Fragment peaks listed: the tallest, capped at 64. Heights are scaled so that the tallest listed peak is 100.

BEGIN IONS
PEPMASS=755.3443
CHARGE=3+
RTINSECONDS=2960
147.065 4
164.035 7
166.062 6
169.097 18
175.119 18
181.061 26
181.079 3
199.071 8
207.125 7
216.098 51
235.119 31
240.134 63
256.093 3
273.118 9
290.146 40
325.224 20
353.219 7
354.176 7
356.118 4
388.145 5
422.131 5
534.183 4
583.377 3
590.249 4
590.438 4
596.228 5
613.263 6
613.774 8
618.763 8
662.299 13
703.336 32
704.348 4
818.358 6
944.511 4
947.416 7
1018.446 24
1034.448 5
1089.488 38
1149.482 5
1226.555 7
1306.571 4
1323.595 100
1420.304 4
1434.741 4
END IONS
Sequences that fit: {"SQGDSNPAAIPHAAEDIQGDDR": 0.99}
Modified residues: none | Molecular formula: C91H142N30O38 | Protein match: Platelet-activating factor acetylhydrolase IB subunit alpha2 (PAFAH1B2, P68402) | Position in protein: 2-23 | Protein's organism: Homo sapiens | Precursor neutral mass: 2263.011 Da | Order taken from the database: S1-Q2, S5-I10, Q18-D20
Ion assignments: y1+ = 175.119, y2+ = 290.146, y5+ = 590.249, y6+ = 703.336, y7+ = 818.358, y8+ = 947.416, y9+ = 1018.446, y10+ = 1089.488, y11+ = 1226.555, y11++ = 613.774, y12+ = 1323.595, y12++ = 662.299, b2+ = 216.098, b3+ = 273.118, b4+ = 388.145, y12-NH3+ = 1306.571, b2-NH3+ = 199.071, b3-NH3+ = 256.093, PA internal = 169.097, PH-CO internal = 207.125, PH internal = 235.119, PAA internal = 240.134, PAAI internal = 353.219, NPAA internal = 354.176

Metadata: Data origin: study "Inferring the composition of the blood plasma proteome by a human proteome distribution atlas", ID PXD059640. Sample from Homo sapiens. Proteins were cut into peptides with trypsin. Fragmentation by HCD; spectra measured on Q Exactive.